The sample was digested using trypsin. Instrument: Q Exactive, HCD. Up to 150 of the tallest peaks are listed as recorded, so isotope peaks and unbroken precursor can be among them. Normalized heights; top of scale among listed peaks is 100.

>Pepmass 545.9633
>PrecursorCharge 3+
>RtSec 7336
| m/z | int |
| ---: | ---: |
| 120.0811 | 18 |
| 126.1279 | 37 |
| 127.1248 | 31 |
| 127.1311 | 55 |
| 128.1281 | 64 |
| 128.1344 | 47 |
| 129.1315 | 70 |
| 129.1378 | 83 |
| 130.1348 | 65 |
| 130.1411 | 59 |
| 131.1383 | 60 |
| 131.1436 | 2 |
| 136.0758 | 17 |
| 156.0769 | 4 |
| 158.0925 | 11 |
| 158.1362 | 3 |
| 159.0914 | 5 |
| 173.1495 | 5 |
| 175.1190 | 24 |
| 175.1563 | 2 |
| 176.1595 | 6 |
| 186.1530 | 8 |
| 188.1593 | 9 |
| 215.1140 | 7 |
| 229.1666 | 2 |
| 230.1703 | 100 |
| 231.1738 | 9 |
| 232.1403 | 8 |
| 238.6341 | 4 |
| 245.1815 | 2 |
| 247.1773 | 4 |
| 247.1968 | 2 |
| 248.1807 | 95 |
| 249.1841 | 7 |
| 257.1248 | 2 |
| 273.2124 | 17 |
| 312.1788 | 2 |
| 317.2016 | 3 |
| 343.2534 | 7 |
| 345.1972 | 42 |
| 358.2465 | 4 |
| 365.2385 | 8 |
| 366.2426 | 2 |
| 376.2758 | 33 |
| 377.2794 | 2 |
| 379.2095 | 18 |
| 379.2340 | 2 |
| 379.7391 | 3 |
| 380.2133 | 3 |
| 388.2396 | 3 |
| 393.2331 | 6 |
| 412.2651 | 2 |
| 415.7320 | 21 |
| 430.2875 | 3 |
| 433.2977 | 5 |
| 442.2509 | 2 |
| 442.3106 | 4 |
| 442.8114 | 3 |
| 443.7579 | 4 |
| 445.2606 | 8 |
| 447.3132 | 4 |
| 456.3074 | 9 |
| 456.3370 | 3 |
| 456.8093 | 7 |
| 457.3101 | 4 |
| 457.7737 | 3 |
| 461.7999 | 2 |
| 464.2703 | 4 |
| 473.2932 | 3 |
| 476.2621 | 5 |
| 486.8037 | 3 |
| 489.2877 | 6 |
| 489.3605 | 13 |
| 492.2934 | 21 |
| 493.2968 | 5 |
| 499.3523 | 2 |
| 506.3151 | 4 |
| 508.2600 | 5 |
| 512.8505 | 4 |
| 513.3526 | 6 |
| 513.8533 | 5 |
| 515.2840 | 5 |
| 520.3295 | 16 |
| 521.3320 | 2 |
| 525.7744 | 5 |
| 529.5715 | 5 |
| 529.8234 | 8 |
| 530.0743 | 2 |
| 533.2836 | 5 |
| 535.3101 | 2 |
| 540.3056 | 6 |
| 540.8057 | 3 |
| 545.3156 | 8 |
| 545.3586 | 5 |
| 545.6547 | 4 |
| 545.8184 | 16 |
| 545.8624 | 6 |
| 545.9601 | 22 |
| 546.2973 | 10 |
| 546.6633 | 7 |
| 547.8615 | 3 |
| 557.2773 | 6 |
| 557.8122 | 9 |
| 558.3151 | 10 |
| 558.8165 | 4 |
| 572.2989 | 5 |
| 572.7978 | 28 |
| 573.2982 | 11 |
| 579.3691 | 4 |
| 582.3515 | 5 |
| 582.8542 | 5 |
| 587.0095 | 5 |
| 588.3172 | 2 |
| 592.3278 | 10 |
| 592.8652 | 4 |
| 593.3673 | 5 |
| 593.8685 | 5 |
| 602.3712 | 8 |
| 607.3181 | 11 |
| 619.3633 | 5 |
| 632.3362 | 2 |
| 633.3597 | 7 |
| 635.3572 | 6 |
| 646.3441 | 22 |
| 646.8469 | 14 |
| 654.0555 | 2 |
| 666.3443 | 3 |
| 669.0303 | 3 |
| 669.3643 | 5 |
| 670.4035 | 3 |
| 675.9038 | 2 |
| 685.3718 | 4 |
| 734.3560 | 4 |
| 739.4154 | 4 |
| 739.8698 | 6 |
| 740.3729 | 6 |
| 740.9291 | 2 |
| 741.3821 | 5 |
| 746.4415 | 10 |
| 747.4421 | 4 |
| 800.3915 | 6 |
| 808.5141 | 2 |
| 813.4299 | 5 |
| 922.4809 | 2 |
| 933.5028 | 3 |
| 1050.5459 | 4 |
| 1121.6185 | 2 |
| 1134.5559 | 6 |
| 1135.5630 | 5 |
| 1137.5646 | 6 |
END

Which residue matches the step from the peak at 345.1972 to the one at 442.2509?
The gap amounts to 97.0537; the matching residue is proline (P) at residue mass 97.0528.

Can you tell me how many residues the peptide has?
The peptide is 10 residues long.

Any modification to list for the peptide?
Yes, specifically a TMT 6/10/11-plex tag on the N-terminus and a TMT 6/10/11-plex tag on K4.

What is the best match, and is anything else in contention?
[TMT6plex]-DPDK[TMT6plex]DDFLGR (confident, 98%)

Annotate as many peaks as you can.
120.08 -> F immonium, 126.13 -> reporter, 127.12 -> reporter, 127.13 -> reporter, 128.13 -> reporter, 128.13 -> reporter, 129.13 -> reporter, 129.14 -> reporter, 130.13 -> reporter, 130.14 -> reporter, 131.14 -> reporter, 131.14 -> reporter, 158.09 -> y1-NH3, 175.12 -> y1, 215.11 -> y2-NH3, 230.17 -> whole tag, 231.17 -> whole tag isotope, 232.14 -> y2, 317.20 -> a1, 345.20 -> b1, 442.25 -> b2, 457.77 -> b4++, 492.29 -> y4, 493.30 -> y4 isotope, 515.28 -> b5++, 540.31 -> y7++, 540.81 -> y7++ isotope, 545.96 -> prec+++, 546.30 -> prec+++ isotope, 557.28 -> b3, 572.80 -> b6++, 573.30 -> b6++ isotope, 588.32 -> int. DK[TMT6plex]D, 607.32 -> y5, 685.37 -> int. PDK[TMT6plex]D

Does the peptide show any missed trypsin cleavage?
1 altogether: after K4.

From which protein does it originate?
Extended synaptotagmin-1 (ESYT1, Q9BSJ8), residues 406 to 415.

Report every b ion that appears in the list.
b1, b2, b3, b4, b5 and b6.